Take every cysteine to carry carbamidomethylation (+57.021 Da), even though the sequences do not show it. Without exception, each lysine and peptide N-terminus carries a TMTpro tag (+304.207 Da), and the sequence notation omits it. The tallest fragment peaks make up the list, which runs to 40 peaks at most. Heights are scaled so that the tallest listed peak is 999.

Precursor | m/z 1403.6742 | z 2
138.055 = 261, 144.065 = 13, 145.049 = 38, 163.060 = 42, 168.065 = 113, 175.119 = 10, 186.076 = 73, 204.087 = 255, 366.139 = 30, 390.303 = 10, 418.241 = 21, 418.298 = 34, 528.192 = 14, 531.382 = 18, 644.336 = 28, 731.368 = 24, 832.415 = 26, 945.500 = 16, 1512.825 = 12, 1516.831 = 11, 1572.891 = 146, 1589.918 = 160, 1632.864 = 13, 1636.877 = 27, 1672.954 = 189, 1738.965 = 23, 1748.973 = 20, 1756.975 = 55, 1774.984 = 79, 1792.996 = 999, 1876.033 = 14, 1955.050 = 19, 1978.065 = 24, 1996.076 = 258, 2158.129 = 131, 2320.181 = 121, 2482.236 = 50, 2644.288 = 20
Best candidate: LLN(HexNAc2Hex5)LTSPEATAR [90%]
Monoisotopic mass: 2805.3338 Da
Precursor error: +0.0 ppm
Intensity explained: 78%
Backbone bonds with an ion: 8 of 11
Precursor neutral mass: 2805.334 Da
Assigned peaks:
  175.119 y1+
  418.241 y4+
  644.336 y6+
  731.368 y7+
  832.415 y8+
  945.500 y9+
  418.298 b1+
  531.382 b2+
  390.303 a1+
  138.055 ox HexNAc fragment
  144.065 ox HexNAc fragment
  168.065 ox HexNAc-2H2O
  186.076 ox HexNAc-H2O
  204.087 ox HexNAc
  366.139 ox HexHexNAc
  528.192 ox Hex2HexNAc
  1589.918 Y0+
  1792.996 Y1+
  1996.076 Y2+
  2158.129 Y3+
  2320.181 Y4+
  2482.236 Y5+

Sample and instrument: The sample is from Rattus norvegicus. For digestion, trypsin was used. Measurements were performed with Q Exactive HF as the instrument.